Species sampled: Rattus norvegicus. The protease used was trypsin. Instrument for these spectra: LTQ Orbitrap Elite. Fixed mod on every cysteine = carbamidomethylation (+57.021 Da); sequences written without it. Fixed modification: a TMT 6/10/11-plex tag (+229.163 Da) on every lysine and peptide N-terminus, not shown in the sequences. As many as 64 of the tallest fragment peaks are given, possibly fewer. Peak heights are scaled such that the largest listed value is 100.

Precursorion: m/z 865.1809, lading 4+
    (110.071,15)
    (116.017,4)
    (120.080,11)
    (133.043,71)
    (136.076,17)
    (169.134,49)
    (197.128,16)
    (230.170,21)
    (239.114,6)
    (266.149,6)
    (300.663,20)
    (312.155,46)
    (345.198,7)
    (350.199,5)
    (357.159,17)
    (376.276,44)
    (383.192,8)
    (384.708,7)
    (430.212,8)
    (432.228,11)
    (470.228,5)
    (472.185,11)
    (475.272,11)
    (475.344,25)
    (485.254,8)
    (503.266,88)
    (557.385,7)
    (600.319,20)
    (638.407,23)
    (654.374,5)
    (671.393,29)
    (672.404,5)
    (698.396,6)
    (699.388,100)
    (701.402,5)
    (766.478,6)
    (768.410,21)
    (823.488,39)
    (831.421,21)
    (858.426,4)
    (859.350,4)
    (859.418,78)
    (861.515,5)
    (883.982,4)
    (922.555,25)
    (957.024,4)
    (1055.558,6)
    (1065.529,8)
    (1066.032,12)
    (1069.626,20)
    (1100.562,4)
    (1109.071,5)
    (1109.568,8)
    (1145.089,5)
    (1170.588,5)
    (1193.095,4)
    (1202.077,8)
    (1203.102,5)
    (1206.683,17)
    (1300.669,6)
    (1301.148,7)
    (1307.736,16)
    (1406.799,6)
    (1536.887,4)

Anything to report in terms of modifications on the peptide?
No, there is none to report.

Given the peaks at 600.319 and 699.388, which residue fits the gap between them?
Subtraction gives 99.069, which matches the residue mass of valine (V) (99.068).

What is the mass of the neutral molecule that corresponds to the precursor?
A neutral mass of 3456.694 Da follows from (m/z − 1.00728) × 4.

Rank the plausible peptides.
1. DSAPVCPVDASGCFTEEVTHFVGQYVK 0.99

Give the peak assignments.
110.071 -> imm. H; 120.080 -> imm. F; 133.043 -> imm. C(cam); 136.076 -> imm. Y; 169.134 -> internal-PV-CO; 197.128 -> internal-PV; 230.170 -> intact tag; 239.114 -> internal-TH; 312.155 -> internal-PVD; 345.198 -> b1; 357.159 -> internal-PVC; 376.276 -> y1; 383.192 -> internal-PVDA; 432.228 -> b2; 470.228 -> internal-PVDAS; 472.185 -> internal-CPVD; 475.272 -> a3; 475.344 -> y2; 485.254 -> b3-H2O; 503.266 -> b3; 600.319 -> b4; 638.407 -> y3; 654.374 -> y9^2; 671.393 -> a5; 699.388 -> b5; 823.488 -> y5; 831.421 -> a6; 859.418 -> b6; 922.555 -> y6; 1065.529 -> y16^2; 1066.032 -> y16^2 isotope; 1069.626 -> y7; 1202.077 -> y19^2; 1206.683 -> y8; 1307.736 -> y9; 1406.799 -> y10

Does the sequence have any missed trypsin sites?
None were missed.